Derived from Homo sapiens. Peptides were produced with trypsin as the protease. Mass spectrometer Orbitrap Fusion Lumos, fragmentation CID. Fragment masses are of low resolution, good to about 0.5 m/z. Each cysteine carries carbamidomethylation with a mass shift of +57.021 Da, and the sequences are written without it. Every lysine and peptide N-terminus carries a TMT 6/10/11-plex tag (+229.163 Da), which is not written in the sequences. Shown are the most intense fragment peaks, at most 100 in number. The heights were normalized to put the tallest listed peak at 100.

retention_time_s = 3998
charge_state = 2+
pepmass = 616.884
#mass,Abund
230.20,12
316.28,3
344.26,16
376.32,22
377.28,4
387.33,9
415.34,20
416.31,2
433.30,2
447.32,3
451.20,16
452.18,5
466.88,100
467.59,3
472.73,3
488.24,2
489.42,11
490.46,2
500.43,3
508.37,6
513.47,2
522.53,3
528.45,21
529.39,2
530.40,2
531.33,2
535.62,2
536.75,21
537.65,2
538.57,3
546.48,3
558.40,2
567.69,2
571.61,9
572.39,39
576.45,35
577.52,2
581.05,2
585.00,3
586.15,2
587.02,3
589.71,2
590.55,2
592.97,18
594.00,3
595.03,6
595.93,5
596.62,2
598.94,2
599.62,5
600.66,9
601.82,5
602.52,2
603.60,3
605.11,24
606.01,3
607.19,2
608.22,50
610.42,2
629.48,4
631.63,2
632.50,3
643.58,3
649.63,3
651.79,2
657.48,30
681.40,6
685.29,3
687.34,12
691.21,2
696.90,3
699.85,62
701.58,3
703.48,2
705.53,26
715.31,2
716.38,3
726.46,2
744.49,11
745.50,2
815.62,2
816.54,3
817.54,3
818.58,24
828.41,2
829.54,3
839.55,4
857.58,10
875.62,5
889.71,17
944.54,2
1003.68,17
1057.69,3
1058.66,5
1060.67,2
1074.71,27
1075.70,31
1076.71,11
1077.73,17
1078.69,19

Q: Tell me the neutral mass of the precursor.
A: 1231.753 Da, i.e. (m/z − 1.00728) × 2.

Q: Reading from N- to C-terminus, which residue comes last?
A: Lysine, written K.

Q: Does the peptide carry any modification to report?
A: None.

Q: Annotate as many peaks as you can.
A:
| m/z | ion |
|---|---|
| 316.28 | a1 |
| 344.26 | b1 |
| 376.32 | y1 |
| 377.28 | y1 isotope |
| 387.33 | a2 |
| 415.34 | b2 |
| 416.31 | b2 isotope |
| 489.42 | y2 |
| 490.46 | y2 isotope |
| 500.43 | a3 |
| 528.45 | b3 |
| 529.39 | b3 isotope |
| 576.45 | y3 |
| 577.52 | y3 isotope |
| 608.22 | prec-H2O++ |
| 629.48 | a4 |
| 657.48 | b4 |
| 705.53 | y4 |
| 726.46 | b5-H2O |
| 744.49 | b5 |
| 745.50 | b5 isotope |
| 818.58 | y5 |
| 829.54 | a6 |
| 839.55 | b6-H2O |
| 857.58 | b6 |
| 889.71 | y6 |

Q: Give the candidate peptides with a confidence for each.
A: {"NALESLK": 0.99}

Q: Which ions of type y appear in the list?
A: y1, y2, y3, y4, y5 and y6.

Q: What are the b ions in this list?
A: b1, b2, b3, b4, b5 and b6.